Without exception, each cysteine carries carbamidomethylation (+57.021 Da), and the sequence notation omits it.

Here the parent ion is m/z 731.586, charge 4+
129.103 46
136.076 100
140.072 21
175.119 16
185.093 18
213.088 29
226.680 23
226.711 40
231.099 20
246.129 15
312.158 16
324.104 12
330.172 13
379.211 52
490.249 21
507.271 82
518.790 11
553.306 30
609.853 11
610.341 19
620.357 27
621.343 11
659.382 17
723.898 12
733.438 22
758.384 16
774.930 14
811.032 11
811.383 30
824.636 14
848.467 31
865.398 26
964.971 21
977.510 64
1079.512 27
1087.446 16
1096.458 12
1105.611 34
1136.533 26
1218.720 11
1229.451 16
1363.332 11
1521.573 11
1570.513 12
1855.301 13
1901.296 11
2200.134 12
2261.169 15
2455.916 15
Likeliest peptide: ETVYCLNDDDETEVLKEDIIQGFR with a sodium ion in place of a proton (+21.982 Da) (unlocalised)
Confidence: very likely, 90%
Species: Homo sapiens
Measured neutral mass: 2922.315 Da
Explained peaks: y1+ at 175.119; y3+ at 379.211; y4+ at 507.271; y5+ at 620.357; y6+ at 733.438; y7+ at 848.467; y8+ at 977.510; y9+ at 1105.611; y9++ at 553.306; y10++ at 609.853; y11++ at 659.382; y12++ at 723.898; y16++ at 964.971; y18++ at 1079.512; y21+++ at 865.398; b2+ at 231.099; b3+ at 330.172; y4-NH3+ at 490.249; b2-H2O+ at 213.088; b3-H2O+ at 312.158; b10-H2O+ at 1229.451; b18-NH3++ at 1087.446; int YC at 324.104; Y immonium at 136.076

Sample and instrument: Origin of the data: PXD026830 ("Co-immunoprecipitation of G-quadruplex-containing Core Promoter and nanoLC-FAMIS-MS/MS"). Derived from Homo sapiens. Experimental condition: strain: HEK293T; material: nuclear extract; extract: pull-down with biotinylated G4-containing core promoter DNA; treatment: vehicle (DMSO). The digest was prepared with trypsin. Fragmentation: HCD; instrument: Orbitrap Exploris 480.